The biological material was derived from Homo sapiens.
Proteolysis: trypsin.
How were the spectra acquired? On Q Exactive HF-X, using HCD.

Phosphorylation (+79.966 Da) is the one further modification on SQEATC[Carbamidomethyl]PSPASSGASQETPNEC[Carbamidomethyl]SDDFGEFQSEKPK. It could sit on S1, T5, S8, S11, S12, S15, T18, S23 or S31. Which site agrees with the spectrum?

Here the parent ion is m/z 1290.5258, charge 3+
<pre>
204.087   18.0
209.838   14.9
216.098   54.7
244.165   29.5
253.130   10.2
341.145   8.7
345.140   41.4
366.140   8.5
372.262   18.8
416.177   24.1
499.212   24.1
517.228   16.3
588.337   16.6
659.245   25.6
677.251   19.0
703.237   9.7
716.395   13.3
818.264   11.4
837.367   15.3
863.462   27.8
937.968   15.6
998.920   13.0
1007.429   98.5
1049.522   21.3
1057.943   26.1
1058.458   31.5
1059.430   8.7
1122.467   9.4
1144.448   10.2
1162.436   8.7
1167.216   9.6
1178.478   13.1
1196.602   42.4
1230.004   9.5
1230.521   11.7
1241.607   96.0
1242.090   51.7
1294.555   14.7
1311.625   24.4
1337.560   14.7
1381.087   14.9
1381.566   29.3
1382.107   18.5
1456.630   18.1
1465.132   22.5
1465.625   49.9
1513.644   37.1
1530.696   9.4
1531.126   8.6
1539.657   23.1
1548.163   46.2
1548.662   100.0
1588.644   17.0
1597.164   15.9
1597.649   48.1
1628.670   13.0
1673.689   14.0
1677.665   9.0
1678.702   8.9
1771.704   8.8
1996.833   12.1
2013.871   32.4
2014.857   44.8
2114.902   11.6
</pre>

On the basis of b5 at 517.228, b6 at 677.251 and y29 2+ at 1597.164, the site that fits is S8, not T5. y25 2+ at 1381.087 and y27 2+ at 1465.132 can be matched with the modification on S8, but not with it on S11. Putting the modification on S8 matches y24 2+ at 1337.560, y25 2+ at 1381.087 and y27 2+ at 1465.132; putting it on S12 does not. It is on S8, making the peptide SQEATC[Carbamidomethyl]PS[Phospho]PASSGASQETPNEC[Carbamidomethyl]SDDFGEFQSEKPK.

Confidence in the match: 98%
Fragment matches: b2 216.098, y2 244.165, internal PNE 341.145, b3 345.140, y3 372.262, b4 416.177, b5-H2O 499.212, b5 517.228, y5 588.337, b6-H2O 659.245, b6 677.251, internal PNEC[Carbamidomethyl]SD 703.237, y6 716.395, y14 2+ 837.367, y7 863.462, y17-NH3 2+ 998.920, y17 2+ 1007.429, y9 1049.522, y18 2+ 1057.943, y19 2+ 1122.467, y10 1196.602, y21 2+ 1230.004, y11 1311.625, y24 2+ 1337.560, y25 2+ 1381.087, y27-NH3 2+ 1456.630, y27 2+ 1465.132, y27 2+ M+1 1465.625, y29-H3PO4 2+ 1548.163, y29-H3PO4 2+ M+1 1548.662, y29-NH3 2+ 1588.644, y29 2+ 1597.164, y14 1673.689, y31-H3PO4 2+ 1678.702, y17-NH3 1996.833, y17 2013.871, y17 M+1 2014.857, y18 2114.902